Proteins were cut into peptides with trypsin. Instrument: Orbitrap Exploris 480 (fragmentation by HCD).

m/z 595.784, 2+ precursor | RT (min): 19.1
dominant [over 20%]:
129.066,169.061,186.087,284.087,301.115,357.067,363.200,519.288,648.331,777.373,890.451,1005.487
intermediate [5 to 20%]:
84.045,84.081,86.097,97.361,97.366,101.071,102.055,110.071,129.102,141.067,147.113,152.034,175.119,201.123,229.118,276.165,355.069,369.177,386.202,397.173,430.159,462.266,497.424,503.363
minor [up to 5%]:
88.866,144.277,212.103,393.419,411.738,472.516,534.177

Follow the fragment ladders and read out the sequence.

With m/z 595.784 and charge 2+, the precursor has a neutral mass of 1189.553 Da.

Stepping through the y ions from the C-terminus, beginning from water plus a proton (19.018):
y1 175.119: +156.101 = R
y2 276.165: +101.046 = T
y3 363.200: +87.035 = S
y4 462.266: +99.066 = V
y5 519.288: +57.022 = G
y6 648.331: +129.043 = E
y7 777.373: +129.042 = E
y8 890.451: +113.078 = L/I
y9 1005.487: +115.036 = D
From the final y ion to the full peptide (MH+): 185.07 = possibly A + N, or G + Q (order not shown)

b ladder from the N-terminus, baseline proton = 1.007:
b2 186.087: +185.080 = possibly A + N, or G + Q (order not shown)
b3 301.115: +115.028 = D

So far the sequence reads [185.080 Da]DLEEGVSTR, with masses in place of the unread parts. I and L are not distinguished.

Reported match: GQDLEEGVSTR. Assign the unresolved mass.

Gap 185.080 -> GQ (185.080)
The whole peptide comes to 1189.557 Da, against 1189.553 measured.

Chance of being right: 99%
What each peak is: y(1) 175.12 | y(2) 276.17 | y(3) 363.20 | y(4) 462.27 | y(5) 519.29 | y(6) 648.33 | y(7) 777.37 | y(8) 890.45 | y(9) 1005.49 | b(2) 186.09 | b(3) 301.12 | b(2)-NH3 169.06 | b(3)-NH3 284.09 | b(4)-NH3 397.17 | internal DL-CO 201.12 | internal DL 229.12 | Imm-E-H2O 84.05 | Imm-L/I 86.10 | Imm-Q 101.07 | Imm-E 102.06